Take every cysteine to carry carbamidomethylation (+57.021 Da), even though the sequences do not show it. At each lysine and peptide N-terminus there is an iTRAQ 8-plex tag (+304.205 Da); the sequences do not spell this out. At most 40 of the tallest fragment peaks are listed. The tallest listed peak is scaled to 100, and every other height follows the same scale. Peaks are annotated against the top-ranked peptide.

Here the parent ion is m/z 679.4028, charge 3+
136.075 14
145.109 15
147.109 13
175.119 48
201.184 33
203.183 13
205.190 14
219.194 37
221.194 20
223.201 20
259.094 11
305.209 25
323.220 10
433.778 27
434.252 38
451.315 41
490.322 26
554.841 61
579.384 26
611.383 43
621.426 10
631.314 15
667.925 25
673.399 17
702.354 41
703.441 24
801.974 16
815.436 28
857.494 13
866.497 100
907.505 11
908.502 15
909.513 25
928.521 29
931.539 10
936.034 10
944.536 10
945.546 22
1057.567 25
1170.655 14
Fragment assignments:
y1 175.119
y5 631.314
y6 702.354
y7 815.436
y8 928.521
y9 1057.567
y10 1170.655
y11(2+) 801.974
b1 434.252
b2(2+) 433.778
b3(2+) 490.322
b4(2+) 554.841
b5(2+) 611.383
b6(2+) 667.925
b7(2+) 703.441
b11(2+) 931.539
prec-H2O(3+) 673.399
intact tag 305.209
Top hit: EKIELLAQVNDR
Confidence in the match: 0.99
Chemical formula: C75[13C]14H154N24[15N]2O27
Calculated mass: 2035.1887 Da
Mass error: -1.1 ppm
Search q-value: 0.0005
Order not fixed by the main ion series: Q8-D11

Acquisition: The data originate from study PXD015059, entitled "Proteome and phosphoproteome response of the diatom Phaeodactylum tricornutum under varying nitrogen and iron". Species sampled: Phaeodactylum tricornutum. Recorded for this sample: material: cells. The sample was digested using trypsin. Note that the instrument was LTQ Orbitrap Velos.